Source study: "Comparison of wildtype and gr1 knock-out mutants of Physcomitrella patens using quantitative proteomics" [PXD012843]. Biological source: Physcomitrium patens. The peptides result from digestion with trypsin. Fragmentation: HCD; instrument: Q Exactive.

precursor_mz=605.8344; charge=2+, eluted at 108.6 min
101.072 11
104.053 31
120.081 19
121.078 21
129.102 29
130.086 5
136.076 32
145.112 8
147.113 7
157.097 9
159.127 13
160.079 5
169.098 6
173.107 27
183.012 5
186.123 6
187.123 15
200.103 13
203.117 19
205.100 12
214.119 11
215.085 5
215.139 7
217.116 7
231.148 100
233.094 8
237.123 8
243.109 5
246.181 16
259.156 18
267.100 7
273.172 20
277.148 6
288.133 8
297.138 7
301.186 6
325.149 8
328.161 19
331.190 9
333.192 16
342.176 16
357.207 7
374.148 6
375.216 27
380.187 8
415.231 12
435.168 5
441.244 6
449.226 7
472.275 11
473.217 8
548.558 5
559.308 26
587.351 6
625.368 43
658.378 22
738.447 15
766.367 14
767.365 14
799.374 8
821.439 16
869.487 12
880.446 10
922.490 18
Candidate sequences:
1. VNQMLPIGGPGK	99%
Calculated mass: 1209.6540 Da
Precursor error: +0.2 ppm
Bond coverage: 7 of 11
Taxon: Physcomitrium patens
Observed mass: 1209.654 Da
Residues whose order the peaks leave open: V1-N2, P6-I7, P10-G11
What each peak is:
625.368: y7
104.053: immonium M
129.102: y1-H2O
342.176: b3
738.447: y8
869.487: y9
415.231: y5
101.072: immonium Q
214.119: b2
325.149: b3-NH3
473.217: b4
147.113: y1
186.123: a2
301.186: y3
130.086: y1-NH3